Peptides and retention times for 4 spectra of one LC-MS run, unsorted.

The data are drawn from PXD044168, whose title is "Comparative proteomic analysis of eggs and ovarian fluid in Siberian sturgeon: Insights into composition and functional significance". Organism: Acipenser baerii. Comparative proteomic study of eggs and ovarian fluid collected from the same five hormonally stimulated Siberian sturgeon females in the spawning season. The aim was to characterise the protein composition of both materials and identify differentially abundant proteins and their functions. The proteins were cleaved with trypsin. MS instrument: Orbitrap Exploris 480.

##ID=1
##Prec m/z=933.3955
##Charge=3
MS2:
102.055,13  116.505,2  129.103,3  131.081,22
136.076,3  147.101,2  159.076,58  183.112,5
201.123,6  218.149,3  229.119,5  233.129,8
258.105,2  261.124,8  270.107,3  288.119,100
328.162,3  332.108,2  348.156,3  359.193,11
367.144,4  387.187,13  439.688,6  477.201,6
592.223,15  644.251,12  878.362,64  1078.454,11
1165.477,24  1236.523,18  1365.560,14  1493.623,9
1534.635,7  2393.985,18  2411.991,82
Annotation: {"y2 +AK": 218.149, "y3 +C[+45.9877]": 367.144, "y5 +NY": 644.251, "y7 +PH": 878.362, "y7++": 439.688, "y9 +AE": 1078.454, "y10 +S": 1165.477, "y11 +A": 1236.523, "y12 +E": 1365.560, "y13 +Q": 1493.623, "y21": 2411.991, "b2 +SA": 159.076, "b3 +E": 288.119, "b4 +V": 387.187, "y1-H2O": 129.103, "y2-NH3": 201.123, "y21-H2O": 2393.985, "b3-H2O": 270.107, "a2": 131.081, "a4": 359.193, "internal EV": 229.119, "internal PY-CO": 233.129, "internal PY": 261.124, "internal QAQ": 328.162, "internal SED": 332.108, "internal PYS": 348.156, "internal PYSE": 477.201, "internal PYSED": 592.223, "imm. E": 102.055, "imm. Y": 136.076}
First choice: SAEVPYSEDQAQQEASAEPHNYC[+45.9877]AK, very strong
RT (min): 34.3

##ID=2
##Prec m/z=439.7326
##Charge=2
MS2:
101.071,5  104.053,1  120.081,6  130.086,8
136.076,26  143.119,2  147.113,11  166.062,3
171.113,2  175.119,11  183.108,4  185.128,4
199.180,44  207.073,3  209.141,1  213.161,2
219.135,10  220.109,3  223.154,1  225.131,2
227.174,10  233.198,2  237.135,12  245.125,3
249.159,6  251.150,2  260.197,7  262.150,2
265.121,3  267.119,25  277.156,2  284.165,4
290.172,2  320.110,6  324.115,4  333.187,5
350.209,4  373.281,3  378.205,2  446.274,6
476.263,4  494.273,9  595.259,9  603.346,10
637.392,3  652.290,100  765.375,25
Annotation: {"y1 +R": 175.119, "y2 +S": 262.150, "y3 +A": 333.187, "y4 +I": 446.274, "y6 +GC[+45.9877]": 652.290, "y7 +L": 765.375, "b2 +LL": 227.174, "y2-NH3": 245.125, "a2": 199.180, "internal LG-CO": 143.119, "internal LG": 171.113, "internal IA": 185.128, "internal LGC[+45.9877]": 320.110}
First choice: LLGC[+45.9877]IASR, very strong
RT (min): 45.5

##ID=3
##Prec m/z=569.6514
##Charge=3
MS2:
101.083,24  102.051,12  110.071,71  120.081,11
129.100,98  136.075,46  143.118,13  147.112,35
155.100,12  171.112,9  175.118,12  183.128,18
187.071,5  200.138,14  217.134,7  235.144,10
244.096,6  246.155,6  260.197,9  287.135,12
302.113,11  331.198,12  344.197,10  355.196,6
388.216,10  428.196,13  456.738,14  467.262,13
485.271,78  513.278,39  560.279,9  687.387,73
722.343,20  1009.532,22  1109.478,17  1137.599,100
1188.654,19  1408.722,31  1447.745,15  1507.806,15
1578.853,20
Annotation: {"y1 +K": 147.112, "y2 +I": 260.197, "y6": 687.387, "y6++": 344.197, "y9 +ANH": 1009.532, "y13": 1408.722, "y14 +V": 1507.806, "y15 +A": 1578.853, "b2 +KA": 200.138, "b12": 1188.654, "b14 +MQ": 1447.745, "internal TGQ": 287.135, "internal PAMQ": 428.196, "imm. H": 110.071}
First choice: KAVTGQLANHPAMQIK, very strong
RT (min): 17.4

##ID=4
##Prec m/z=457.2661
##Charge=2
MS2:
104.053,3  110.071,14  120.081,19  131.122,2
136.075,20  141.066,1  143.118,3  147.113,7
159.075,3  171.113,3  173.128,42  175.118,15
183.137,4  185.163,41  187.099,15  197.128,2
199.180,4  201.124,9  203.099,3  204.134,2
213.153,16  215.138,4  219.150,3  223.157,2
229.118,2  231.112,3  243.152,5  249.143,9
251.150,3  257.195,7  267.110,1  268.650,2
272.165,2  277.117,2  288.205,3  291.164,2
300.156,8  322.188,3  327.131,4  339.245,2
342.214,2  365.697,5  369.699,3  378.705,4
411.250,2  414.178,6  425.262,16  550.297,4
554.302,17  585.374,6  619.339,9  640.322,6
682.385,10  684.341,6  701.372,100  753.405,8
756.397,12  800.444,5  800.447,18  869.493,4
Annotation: {"y1 +R": 175.118, "y2 +L": 288.205, "y3 +H": 425.262, "y4 +E": 554.302, "y5 +F": 701.372, "y6 +V": 800.444, "y4-H2O++": 268.650, "y5-NH3": 684.341, "b3-H2O": 342.214, "a2": 185.163, "internal HL-CO": 223.157, "internal HL": 251.150, "internal EH": 267.110, "internal FE": 277.117, "internal FEH": 414.178, "imm. H": 110.071, "imm. F": 120.081}
First choice: LVFEHLR, very strong
RT (min): 52.0